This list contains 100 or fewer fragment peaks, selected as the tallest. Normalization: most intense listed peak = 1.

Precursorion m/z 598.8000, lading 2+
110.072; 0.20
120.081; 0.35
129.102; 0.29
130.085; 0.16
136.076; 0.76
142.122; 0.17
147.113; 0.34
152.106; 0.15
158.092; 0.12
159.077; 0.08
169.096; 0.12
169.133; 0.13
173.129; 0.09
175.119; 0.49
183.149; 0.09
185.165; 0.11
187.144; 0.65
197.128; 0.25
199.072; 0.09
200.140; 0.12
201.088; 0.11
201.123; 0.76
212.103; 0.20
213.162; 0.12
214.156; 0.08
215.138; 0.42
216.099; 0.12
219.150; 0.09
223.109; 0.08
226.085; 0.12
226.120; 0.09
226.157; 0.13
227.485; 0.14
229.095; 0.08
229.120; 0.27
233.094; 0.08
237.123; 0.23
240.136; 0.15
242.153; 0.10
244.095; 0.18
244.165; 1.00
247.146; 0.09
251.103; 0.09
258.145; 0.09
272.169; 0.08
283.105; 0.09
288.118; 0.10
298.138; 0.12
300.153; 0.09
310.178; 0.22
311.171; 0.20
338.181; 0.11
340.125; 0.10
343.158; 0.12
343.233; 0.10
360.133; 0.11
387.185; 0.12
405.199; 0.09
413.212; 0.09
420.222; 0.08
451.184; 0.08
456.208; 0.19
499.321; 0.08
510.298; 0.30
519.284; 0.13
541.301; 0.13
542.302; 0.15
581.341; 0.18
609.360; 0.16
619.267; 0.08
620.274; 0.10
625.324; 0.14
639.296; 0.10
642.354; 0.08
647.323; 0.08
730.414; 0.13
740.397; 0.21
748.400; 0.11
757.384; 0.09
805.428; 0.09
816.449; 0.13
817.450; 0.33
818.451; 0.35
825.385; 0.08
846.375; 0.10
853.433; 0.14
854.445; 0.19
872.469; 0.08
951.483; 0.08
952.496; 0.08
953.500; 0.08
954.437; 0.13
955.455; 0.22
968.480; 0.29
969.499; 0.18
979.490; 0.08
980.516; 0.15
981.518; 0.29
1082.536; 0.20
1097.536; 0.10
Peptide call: VENNMVSLYK - confident
Modifications: none
Calculated monoisotopic mass: 1195.5907 Da
Precursor mass error: -4.4 ppm
Explained intensity: 25%
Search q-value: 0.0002
Protein match: Flavin-containing monooxygenase (FMO2, G5E540)
Protein positions: 344-353
Protein's organism: Bos taurus
Neutral mass: 1195.585 Da
Order taken from the database: S7-L8
Peak assignments: y1 (147.113); y2 (310.178); y4 (510.298); y5 (609.360); y6 (740.397); y7 (854.445); y8 (968.480); y9 (1097.536); b2 (229.120); b3 (343.158); y1-H2O (129.102); y1-NH3 (130.085); a2 (201.123); int NNM (360.133); imm(Y) (136.076)

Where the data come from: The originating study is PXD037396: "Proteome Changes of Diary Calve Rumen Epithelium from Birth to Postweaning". Derived from Bos taurus. Sample details: strain: Holstein; material: rumen epithelium. The protein sample was treated with trypsin for digestion. Mass spectrometer: Q Exactive HF. Fragmentation method: HCD.